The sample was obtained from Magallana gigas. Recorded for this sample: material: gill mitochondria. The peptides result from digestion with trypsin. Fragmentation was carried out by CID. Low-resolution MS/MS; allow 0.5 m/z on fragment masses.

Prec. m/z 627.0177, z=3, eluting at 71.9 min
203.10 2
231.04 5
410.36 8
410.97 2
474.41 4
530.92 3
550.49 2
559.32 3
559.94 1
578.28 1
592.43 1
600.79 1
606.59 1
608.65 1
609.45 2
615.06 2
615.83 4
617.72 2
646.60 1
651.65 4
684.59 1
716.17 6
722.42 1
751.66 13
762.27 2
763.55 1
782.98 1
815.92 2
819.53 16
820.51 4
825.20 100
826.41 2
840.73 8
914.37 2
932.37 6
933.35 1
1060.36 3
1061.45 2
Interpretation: TEFAEALGLKPTSIFVR
Probability correct: 99%
Alternative assignments: nothing close
Molecular formula: C87H139N21O25
Theoretical neutral mass: 1878.0251 Da
Precursor error: +3.3 ppm
Cleavages seen: 8 of 16
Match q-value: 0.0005
Order taken from the database: T1-E2, G8-L9, P11-R17
Interpreted peaks: 231.04 b2 | 474.41 y8 2+ | 559.32 y10 2+ | 615.83 y11 2+ | 651.65 y12 2+ | 716.17 y13 2+ | 751.66 y14 2+ | 762.27 b7 | 819.53 y7 | 820.51 y7 M+1 | 825.20 y15 2+ | 932.37 b9 | 933.35 b9 M+1